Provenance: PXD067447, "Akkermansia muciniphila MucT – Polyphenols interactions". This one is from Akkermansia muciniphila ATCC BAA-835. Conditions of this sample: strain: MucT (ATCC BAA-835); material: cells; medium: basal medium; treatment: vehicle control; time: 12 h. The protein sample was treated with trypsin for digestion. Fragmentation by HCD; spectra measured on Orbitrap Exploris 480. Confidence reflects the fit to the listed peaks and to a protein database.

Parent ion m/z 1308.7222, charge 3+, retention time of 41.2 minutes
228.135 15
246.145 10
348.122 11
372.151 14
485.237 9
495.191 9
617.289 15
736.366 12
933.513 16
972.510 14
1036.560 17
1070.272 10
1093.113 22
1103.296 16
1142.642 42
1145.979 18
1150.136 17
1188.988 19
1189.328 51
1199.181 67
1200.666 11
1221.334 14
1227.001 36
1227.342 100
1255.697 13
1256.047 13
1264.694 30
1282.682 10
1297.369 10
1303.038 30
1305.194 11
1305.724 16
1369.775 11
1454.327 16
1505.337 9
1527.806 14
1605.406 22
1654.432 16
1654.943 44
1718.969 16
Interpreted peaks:
- y2, 246.145
- y5, 617.289
- y14, 1527.806
- b3, 348.122
- b4, 495.191
- b6, 736.366
- b16++, 972.510
- b17++, 1036.560
- b18++, 1093.113
- b19++, 1142.642
- b20++, 1199.181
- b25++, 1454.327
- b29++, 1654.432
- y2-H2O, 228.135
- parent-NH3+++, 1303.038
- QEN internal, 372.151
- QENI internal, 485.237
- b29++ isotope, 1654.943
Proposed peptides:
#1 MTDFKLFQNRPLPQNIKLVLPDKAVTSLVQENIN	90%
Monoisotopic mass: 3923.1343 Da | Precursor error: +2.7 ppm | Explained intensity: 44% | Source protein: DUF3472 domain-containing protein (Amuc_1603, B2ULN6) | Location: 261-294